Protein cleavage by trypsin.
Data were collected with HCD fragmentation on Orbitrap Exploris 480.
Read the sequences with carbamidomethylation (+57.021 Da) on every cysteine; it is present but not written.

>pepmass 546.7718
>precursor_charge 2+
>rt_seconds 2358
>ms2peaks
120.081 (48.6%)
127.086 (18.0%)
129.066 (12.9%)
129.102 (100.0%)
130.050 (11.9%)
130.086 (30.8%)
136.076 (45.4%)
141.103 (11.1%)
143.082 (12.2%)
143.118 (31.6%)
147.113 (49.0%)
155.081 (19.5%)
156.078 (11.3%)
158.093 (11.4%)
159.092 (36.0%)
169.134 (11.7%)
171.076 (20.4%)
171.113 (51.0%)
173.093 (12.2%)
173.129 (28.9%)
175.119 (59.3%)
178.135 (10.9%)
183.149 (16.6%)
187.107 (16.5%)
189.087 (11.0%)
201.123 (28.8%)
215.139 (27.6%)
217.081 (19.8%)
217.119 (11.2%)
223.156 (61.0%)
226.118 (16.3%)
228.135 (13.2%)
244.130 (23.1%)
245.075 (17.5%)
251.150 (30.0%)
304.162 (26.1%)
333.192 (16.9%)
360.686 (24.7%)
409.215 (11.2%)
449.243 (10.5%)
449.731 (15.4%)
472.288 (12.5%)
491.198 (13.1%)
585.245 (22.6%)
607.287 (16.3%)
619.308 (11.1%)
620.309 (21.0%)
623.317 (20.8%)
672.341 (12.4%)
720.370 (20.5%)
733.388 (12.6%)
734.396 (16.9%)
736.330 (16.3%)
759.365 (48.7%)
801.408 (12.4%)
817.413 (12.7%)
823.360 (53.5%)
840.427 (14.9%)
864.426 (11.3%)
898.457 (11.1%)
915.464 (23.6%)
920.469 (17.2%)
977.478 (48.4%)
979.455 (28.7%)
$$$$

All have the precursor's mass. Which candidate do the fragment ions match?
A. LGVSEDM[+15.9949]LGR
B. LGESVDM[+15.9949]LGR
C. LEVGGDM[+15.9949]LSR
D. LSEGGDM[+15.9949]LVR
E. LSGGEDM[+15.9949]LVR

The answer is A, LGVSEDM[+15.9949]LGR. Compare the matched b and y ions: 6 for A, 4 for B, 2 for C, 3 for D and 3 for E.

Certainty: 0.99
Identified fragments: 143.118 = a2; 158.093 = y1-17; 171.113 = b2; 175.119 = y1; 607.287 = y5; 736.330 = y6; 759.365 = y7-64; 823.360 = y7; 979.455 = y9